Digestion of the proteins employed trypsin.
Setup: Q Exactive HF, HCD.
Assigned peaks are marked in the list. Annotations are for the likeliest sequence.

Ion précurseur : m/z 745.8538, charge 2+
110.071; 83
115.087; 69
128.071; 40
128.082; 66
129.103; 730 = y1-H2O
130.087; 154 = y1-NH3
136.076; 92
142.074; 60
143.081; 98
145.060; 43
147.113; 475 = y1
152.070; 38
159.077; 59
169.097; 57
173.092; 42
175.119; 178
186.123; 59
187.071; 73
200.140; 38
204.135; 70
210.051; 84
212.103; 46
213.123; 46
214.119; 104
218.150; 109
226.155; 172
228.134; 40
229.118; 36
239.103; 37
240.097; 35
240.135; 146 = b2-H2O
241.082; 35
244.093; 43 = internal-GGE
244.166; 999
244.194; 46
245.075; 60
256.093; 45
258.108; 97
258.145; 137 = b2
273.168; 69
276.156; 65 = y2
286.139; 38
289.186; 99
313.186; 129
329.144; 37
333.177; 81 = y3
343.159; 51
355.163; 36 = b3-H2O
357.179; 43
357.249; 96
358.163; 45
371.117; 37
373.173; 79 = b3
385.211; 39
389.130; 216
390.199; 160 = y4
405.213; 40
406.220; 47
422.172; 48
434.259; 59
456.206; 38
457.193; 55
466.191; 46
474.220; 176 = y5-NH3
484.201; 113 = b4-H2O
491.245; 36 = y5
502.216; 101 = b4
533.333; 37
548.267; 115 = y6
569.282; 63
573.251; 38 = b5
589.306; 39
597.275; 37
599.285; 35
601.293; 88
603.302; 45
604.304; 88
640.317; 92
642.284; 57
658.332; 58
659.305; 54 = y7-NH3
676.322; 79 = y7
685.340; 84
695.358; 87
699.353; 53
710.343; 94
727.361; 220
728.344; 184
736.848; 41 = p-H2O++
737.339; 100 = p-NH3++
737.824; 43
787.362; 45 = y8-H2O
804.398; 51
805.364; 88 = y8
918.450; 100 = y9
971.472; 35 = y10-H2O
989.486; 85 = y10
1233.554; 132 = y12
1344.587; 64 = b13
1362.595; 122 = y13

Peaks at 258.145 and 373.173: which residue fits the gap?
Subtraction gives 115.028, which matches the residue mass of aspartate (D) (115.027).

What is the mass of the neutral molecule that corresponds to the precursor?
A neutral mass of 1489.693 Da follows from (m/z − 1.00728) × 2.

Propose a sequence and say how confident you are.
* KEDEALEQGTGGEK [99%]

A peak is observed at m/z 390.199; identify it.
m/z 390.199 corresponds to y4, i.e. the last 4 residues (GGEK), charge 1+.